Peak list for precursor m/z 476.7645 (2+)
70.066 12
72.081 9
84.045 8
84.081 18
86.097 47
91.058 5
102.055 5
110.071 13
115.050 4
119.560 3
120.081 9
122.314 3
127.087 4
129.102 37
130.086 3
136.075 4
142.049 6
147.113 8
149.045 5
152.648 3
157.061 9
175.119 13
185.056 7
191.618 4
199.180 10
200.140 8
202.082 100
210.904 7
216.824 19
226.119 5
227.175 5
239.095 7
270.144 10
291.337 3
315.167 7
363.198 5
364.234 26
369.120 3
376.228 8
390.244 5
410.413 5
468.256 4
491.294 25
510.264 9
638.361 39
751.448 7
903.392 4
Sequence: SNIFTSRK
ID confidence: 75%
Competing matches: SNLFTSRK (20%)
Peak labels for the leading candidate:
202.082 → b2
86.097 → immonium L/I
638.361 → y5
129.102 → y1-H2O
491.294 → y4
84.081 → immonium K-NH3
120.081 → immonium F
376.228 → y6++
147.113 → y1
185.056 → b2-NH3
315.167 → b3
751.448 → y6
390.244 → y3
468.256 → precursor-NH3++
130.086 → y1-NH3

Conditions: Material from Mus musculus was analysed. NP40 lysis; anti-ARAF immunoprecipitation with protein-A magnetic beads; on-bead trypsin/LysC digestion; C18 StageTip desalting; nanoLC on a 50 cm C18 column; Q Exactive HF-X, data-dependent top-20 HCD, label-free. Sample details: strain: NRAS-mutated mouse melanoma cells; material: cultured melanoma cells; medium: HAM F-12 with 10% fetal bovine serum; extract: anti-ARAF immunoprecipitation, on-bead tryptic digest. The digestion used trypsin. Setup: Q Exactive HF-X, HCD.